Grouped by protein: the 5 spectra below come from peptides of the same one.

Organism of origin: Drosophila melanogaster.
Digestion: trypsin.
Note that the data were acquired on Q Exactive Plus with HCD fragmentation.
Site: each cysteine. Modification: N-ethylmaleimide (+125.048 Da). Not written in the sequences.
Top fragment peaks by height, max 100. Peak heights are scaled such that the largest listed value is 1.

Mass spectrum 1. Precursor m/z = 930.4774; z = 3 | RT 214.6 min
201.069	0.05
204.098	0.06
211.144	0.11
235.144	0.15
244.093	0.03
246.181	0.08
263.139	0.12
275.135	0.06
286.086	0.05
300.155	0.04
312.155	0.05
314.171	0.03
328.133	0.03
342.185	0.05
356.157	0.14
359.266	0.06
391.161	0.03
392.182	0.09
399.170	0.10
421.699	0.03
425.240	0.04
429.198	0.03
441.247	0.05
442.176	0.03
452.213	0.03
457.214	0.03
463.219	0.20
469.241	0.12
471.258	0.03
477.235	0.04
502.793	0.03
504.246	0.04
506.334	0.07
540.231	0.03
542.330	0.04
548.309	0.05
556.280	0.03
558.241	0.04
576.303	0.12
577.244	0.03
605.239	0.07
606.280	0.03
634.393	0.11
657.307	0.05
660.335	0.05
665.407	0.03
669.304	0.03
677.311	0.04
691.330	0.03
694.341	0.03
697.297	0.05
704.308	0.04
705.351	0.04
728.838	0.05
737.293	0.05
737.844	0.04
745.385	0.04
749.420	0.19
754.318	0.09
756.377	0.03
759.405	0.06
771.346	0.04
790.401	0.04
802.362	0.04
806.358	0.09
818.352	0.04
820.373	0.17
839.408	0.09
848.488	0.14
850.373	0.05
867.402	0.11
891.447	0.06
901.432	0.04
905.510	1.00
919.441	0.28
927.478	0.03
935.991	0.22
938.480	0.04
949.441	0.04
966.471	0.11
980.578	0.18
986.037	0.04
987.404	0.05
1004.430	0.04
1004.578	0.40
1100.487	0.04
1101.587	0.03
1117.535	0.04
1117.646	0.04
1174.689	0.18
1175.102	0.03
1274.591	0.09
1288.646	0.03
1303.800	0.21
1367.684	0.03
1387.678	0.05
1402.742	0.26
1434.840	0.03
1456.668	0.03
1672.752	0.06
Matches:
- YVEAIEDVPSGNICGLVGVDQFLVK	99%
Explained peaks: y8 at 905.510; y9 at 1004.578; b8 at 919.441; y12 at 1402.742; y17^2 at 935.991; b4 at 463.219; y6 at 749.420; y11 at 1174.689; b7 at 820.373; a2 at 235.144; y7 at 848.488; internal-PSGN at 356.157; internal-PSGNI at 469.241; b2 at 263.139; b5 at 576.303; y5 at 634.393; internal-ICG at 399.170; b12 at 1274.591; b3 at 392.182; y2 at 246.181; y4 at 506.334; b15 at 1672.752; y3 at 359.266; a8 at 891.447; b13 at 1387.678; a5 at 548.309; internal-CG at 286.086; internal-DVP at 312.155; internal-PSGNIC at 697.297; b6 at 705.351; b8-18 at 901.432; internal-DQFL at 504.246; internal-VEA at 300.155; b7-18 at 802.362; internal-AIED at 429.198; internal-DQ at 244.093; y9^2 at 502.793; internal-EAI at 314.171; y17-17^2 at 927.478; internal-DQF at 391.161
Apparently also in the isolation window: VCNYVNWIQQTIAAN/2 at m/z 931.45, with y2 at 204.098; y3 at 275.135; b2 at 328.133; b3 at 442.176; b4 at 605.239; b5 at 704.308; y7 at 745.385; b6 at 818.352; b7 at 1004.430

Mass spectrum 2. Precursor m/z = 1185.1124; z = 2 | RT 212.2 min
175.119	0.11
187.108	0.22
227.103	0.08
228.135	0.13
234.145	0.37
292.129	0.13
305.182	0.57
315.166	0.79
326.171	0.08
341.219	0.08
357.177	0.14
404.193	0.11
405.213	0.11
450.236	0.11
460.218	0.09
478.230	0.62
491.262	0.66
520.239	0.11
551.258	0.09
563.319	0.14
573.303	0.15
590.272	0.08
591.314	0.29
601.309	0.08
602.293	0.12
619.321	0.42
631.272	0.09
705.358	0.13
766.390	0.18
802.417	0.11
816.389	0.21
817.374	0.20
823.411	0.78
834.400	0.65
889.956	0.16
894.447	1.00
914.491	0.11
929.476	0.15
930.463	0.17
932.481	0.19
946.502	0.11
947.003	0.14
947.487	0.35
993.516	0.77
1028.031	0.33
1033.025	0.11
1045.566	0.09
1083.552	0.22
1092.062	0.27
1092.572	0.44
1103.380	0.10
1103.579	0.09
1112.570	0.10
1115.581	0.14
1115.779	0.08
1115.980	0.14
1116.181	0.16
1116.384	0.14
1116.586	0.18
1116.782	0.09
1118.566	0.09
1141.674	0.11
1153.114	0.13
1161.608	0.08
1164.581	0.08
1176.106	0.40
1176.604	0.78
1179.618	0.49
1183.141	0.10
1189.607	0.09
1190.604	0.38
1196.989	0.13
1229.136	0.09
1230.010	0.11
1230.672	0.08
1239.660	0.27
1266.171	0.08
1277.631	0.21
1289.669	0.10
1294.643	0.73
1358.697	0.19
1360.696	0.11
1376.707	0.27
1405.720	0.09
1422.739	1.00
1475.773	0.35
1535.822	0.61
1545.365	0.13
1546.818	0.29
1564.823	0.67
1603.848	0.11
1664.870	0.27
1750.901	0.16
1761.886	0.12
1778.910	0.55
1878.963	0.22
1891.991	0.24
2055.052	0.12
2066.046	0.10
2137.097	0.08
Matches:
- SVQYLNEIKDSVVAGFQWASK	99%
Explained peaks: y13 at 1422.739; y8 at 894.447; b3 at 315.166; y7 at 823.411; precursor-17^2 at 1176.604; y9 at 993.516; y12 at 1294.643; y4 at 491.262; b7 at 834.400; b4 at 478.230; y14 at 1535.822; y3 at 305.182; y16 at 1778.910; y11 at 1179.618; y19^2 13C at 1092.572; y5 at 619.321; precursor-18^2 at 1176.106; b10 at 1190.604; y2 at 234.145; b8 at 947.487; b13 at 1475.773; y18^2 at 1028.031; b5 at 591.314; b14 at 1546.818; b12 at 1376.707; y15 at 1664.870; y19^2 at 1092.062; y17 at 1891.991; y19-17^2 at 1083.552; b2 at 187.108; b17 at 1878.963; b7-18 at 816.389; b11 at 1277.631; b7-17 at 817.374; b12-18 at 1358.697; y6 at 766.390; b8-17 at 930.463; y16^2 at 889.956; b16 at 1750.901; b8-18 at 929.476; b5-18 at 573.303; internal-LNE at 357.177; y17^2 13C at 947.003; a5 at 563.319; internal-VQ at 228.135; b6 at 705.358; internal-QY at 292.129; y18 at 2055.052; y16-17 at 1761.886; y5-17 at 602.293; a4 at 450.236; internal-YLNE at 520.239; b15^2 at 802.417; b15 at 1603.848; b18^2 at 1033.025; y17^2 at 946.502; internal-AGFQ at 404.193; internal-QYL at 405.213; b4-18 at 460.218; y13-17 at 1405.720; y11-18 at 1161.608; y5-18 at 601.309

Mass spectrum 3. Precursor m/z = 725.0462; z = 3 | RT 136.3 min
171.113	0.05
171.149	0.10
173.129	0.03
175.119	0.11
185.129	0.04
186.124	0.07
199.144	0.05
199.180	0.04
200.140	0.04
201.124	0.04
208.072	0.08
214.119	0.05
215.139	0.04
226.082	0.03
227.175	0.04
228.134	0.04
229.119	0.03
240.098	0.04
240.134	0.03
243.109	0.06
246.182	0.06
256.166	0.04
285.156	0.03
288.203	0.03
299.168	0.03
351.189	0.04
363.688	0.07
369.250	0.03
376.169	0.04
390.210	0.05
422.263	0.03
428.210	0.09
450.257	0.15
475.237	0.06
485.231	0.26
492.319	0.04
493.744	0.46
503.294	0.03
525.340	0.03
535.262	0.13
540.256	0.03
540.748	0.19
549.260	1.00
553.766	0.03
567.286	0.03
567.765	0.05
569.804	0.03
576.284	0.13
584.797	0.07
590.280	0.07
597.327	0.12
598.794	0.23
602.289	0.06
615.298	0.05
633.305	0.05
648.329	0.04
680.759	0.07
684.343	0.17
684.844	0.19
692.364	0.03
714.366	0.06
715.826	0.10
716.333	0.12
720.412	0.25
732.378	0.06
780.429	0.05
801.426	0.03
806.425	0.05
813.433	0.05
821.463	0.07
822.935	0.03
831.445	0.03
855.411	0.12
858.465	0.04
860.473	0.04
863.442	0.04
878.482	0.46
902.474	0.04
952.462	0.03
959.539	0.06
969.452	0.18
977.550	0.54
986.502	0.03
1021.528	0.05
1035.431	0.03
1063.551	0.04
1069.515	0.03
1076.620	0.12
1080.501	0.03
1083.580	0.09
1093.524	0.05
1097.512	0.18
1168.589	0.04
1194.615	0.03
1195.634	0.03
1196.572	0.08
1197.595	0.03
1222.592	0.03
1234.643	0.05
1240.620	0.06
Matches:
- RGHVFEENQVVGTPMFVVK	99%
Explained peaks: b9^2 at 549.260; y9 at 977.550; y8 at 878.482; b8^2 at 485.231; y6 at 720.412; b10^2 at 598.794; b9-17^2 at 540.748; b9 at 1097.512; b8 at 969.452; b4 at 450.257; y10 at 1076.620; b5 at 597.327; b7 at 855.411; internal-VV-28 at 171.149; b7^2 at 428.210; b10 at 1196.572; b10-17^2 at 590.280; y7 at 821.463; b6^2 at 363.688; internal-PMFV at 475.237; y9-18 at 959.539; internal-NQ at 243.109; y2 at 246.182; internal-VV at 199.144; internal-QV at 228.134; internal-PMF at 376.169; y8-18 at 860.473; b3 at 351.189; internal-QV-28 at 200.140; y4 at 492.319; a10 at 1168.589; b11^2 at 648.329; internal-VVG at 256.166; a4 at 422.263; a9 at 1069.515; b9-18^2 at 540.256; y3^2 at 173.129; b5^2 at 299.168

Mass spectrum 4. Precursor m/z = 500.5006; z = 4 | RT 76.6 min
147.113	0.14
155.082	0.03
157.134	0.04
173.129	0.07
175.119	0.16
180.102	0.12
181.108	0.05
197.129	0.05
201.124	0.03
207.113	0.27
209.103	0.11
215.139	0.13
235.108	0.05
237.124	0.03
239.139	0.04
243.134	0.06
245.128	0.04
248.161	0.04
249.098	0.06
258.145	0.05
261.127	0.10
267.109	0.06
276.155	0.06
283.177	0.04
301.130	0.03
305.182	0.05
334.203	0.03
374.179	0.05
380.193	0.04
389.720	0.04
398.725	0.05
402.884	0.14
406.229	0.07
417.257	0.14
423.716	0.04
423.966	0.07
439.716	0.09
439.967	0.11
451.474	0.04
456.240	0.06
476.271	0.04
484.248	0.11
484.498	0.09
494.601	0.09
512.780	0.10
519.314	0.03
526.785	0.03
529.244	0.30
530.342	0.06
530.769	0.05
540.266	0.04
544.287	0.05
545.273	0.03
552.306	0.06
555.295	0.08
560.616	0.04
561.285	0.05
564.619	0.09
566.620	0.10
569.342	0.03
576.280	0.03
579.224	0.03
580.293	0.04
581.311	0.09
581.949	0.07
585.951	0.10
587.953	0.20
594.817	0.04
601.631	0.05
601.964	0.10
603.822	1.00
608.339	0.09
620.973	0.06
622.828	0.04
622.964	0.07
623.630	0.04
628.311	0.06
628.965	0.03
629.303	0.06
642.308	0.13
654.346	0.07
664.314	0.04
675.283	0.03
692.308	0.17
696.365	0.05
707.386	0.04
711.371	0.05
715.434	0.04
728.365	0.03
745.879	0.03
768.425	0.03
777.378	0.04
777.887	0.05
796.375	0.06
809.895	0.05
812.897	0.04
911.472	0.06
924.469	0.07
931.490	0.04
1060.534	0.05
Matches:
- IM[+15.9949]GPNYTPGKKEDLYEK	99%
Explained peaks: y10^2 at 603.822; b5 at 529.244; b6 at 692.308; y1 at 147.113; y10^3 at 402.884; b2 at 261.127; precursor-64^4 at 484.498; y9^2 at 555.295; y11^2 at 654.346; y7 at 924.469; y16^3 at 629.303; y6 at 796.375; b6-64 at 628.311; y4 at 552.306; y2 at 276.155; y2-18 at 258.145; y14^3 at 561.285; b2-64 at 197.129; y10-18^2 at 594.817; a6 at 664.314; internal-PGK at 283.177; y15^3 at 580.293; b6-17 at 675.283; y8^2 at 526.785
Apparently also in the isolation window: IEHYFM[+15.9949]HLDEHINKR/4 at m/z 500.25, with y1 at 175.119; b2 at 243.134; b3 at 380.193; y3 at 417.257; y4 at 530.342; y7 at 911.472

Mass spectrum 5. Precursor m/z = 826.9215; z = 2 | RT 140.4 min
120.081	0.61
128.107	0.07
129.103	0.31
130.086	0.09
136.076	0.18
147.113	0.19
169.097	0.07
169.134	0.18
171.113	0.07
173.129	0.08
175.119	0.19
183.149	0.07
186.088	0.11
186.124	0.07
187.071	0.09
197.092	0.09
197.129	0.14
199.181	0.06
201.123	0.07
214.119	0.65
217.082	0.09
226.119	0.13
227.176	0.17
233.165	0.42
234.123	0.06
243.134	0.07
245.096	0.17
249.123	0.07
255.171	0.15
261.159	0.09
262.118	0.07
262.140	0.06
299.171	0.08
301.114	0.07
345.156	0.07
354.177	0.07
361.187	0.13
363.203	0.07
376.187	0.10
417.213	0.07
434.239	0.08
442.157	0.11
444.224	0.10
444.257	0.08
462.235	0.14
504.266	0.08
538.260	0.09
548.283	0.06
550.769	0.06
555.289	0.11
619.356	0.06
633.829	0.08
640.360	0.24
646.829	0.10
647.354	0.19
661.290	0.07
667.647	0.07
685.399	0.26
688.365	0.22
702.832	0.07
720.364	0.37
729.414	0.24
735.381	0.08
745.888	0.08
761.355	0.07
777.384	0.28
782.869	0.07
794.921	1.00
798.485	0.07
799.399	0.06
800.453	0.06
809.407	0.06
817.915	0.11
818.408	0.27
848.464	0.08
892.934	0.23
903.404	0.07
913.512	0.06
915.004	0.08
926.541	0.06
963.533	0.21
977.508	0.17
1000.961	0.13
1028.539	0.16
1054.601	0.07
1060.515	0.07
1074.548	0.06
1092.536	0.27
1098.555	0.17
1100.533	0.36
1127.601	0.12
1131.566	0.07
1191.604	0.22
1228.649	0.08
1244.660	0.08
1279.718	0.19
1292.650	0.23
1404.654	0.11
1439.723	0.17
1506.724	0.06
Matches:
- VNFTVDEIRGLM[+15.9949]DK	99%
Explained peaks: precursor-64^2 at 794.921; b2 at 214.119; immonium F at 120.081; y12^2 at 720.364; y1-18 at 129.103; y13^2 at 777.384; y9 at 1092.536; precursor-17^2 at 818.408; y11 at 1292.650; y10 at 1191.604; y12-64^2 at 688.365; y1 at 147.113; y8 at 977.508; y12 at 1439.723; y9-64 at 1028.539; b4 at 462.235; b3 at 361.187; y10-64 at 1127.601; precursor-18^2 at 817.915; b4-18 at 444.224; y11^2 at 646.829; y1-17 at 130.086; b2-17 at 197.092; y9-17^2 at 538.260; y6 at 735.381; y11-64 at 1228.649; y7 at 848.464; a4 at 434.239; b11 at 1244.660; a2 at 186.124; b13 at 1506.724; b9 at 1074.548; y2 at 262.140; y8-64 at 913.512

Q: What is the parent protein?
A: Eukaryotic translation elongation factor 2 (eEF2, P13060).

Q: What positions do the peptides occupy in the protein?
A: VNFTVDEIRGLMDK (2-15), IMGPNYTPGKKEDLYEK (415-431), YVEAIEDVPSGNICGLVGVDQFLVK (443-467), SVQYLNEIKDSVVAGFQWASK (654-674), RGHVFEENQVVGTPMFVVK (753-771).

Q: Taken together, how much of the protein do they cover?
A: The covered part amounts to 96 of 844 residues (11%).